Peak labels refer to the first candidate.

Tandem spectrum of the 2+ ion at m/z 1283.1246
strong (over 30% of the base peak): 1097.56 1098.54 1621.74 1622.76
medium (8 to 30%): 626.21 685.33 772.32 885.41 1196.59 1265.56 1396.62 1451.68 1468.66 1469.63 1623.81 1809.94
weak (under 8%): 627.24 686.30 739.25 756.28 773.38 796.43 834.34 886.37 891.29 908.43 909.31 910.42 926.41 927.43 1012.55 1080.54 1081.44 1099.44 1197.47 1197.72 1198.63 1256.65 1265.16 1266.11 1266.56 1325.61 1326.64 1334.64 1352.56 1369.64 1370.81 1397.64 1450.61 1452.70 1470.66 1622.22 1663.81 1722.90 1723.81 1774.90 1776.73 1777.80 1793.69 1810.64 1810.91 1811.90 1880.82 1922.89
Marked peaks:
- y6, 685.33
- y7 +S, 772.32
- y8 +L, 885.41
- y10 +PD, 1097.56
- y11 +V, 1196.59
- y12 +E, 1325.61
- y13 +A, 1396.62
- y15 +PQ, 1621.74
- y16 +T, 1722.90
- y17 +S, 1809.94
- y18 +L, 1922.89
- b7, 756.28
- b13, 1369.64
- b14 +V, 1468.66
- b17 +PDL, 1793.69
- b18 +S, 1880.82
- y10-NH3, 1080.54
- b6-NH3, 626.21
- b7-NH3, 739.25
- b9-H2O, 926.41
- b9-NH3, 927.43
- b13-NH3, 1352.56
- b14-H2O, 1450.61
- b14-NH3, 1451.68
- b6-NH3 M+1, 627.24
- y6 M+1, 686.30
- y7 M+1, 773.38
- y8 M+1, 886.37
- y10-NH3 M+1, 1081.44
- y10 M+1, 1098.54
- y11 M+1, 1197.47
- y12 M+1, 1326.64
- b13 M+1, 1370.81
- y13 M+1, 1397.64
- b14-NH3 M+1, 1452.70
- b14 M+1, 1469.63
Best match: QAEEQGLSTPQAEVPDLSPLQDGR
Probability correct: 90%
Next best: n/a
Mods: none; Matched intensity: 75%; Bonds covered: 11 of 23; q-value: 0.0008; Precursor neutral mass: 2564.235 Da; Residues whose order the peaks leave open: Q1-G6, P10-Q11, P15-D16, P19-R24

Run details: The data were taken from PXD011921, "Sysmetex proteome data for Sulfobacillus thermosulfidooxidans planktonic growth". Experimental condition: organism: Sulfobacillus thermosulfidooxidans; strain: DSM 9293; genome: GCF_900176145.1; material: planktonic cells. Protein digestion was performed with trypsin. The instrument in this experiment was LTQ Orbitrap Elite. MS2 resolution: low (0.5 m/z tolerance).